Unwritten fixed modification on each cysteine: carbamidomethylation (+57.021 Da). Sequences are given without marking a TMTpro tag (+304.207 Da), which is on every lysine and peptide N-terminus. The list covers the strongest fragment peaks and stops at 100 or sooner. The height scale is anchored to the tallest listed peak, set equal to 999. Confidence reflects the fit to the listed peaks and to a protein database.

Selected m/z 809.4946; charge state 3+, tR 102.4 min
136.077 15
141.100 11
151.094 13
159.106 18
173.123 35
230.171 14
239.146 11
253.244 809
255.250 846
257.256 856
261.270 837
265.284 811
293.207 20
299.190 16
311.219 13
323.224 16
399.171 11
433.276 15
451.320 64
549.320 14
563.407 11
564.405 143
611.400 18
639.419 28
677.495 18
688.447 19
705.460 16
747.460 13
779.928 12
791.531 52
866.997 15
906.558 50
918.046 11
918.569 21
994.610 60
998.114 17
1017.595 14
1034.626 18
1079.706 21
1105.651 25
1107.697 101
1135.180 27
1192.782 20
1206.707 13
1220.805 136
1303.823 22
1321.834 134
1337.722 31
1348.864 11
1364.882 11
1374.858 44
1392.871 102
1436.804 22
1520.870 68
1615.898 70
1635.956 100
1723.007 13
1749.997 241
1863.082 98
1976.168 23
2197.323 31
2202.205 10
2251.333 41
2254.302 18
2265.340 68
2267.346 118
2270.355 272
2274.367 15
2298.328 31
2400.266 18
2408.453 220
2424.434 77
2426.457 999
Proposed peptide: QKEIITAQDNIIK [99%]
Calculated mass: 2425.4726 Da
Precursor error: -4.4 ppm
Share of listed intensity explained: 17%
Bonds covered: 11 of 12
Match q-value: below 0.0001
Organism: Cricetulus griseus
Precursor neutral mass: 2425.462 Da
Stretches of unproven order: K2-E3
Identified fragments: b1 (433.276), y1 (451.320), y2 (564.405), y3 (677.495), y4 (791.531), b10-NH3++ (866.997), y5 (906.558), b3 (994.610), y6-NH3 (1017.595), y6 (1034.626), a4 (1079.706), y7 (1105.651), b4 (1107.697), y8 (1206.707), b6-H2O (1303.823), b6 (1321.834), a7 (1364.882), b7-H2O (1374.858), b7 (1392.871), b9 (1635.956), b10 (1749.997), b11 (1863.082), b12 (1976.168)

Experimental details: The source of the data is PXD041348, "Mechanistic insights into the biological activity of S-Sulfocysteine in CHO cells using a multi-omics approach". Species: Cricetulus griseus. Conditions of this sample: run type: fraction series; strain: CHO-K1 GS; material: cells; extract: tryptic peptides, high pH reversed-phase fraction; fraction: fraction 3. Protease for the digest: trypsin. The spectra were recorded on timsTOF Pro.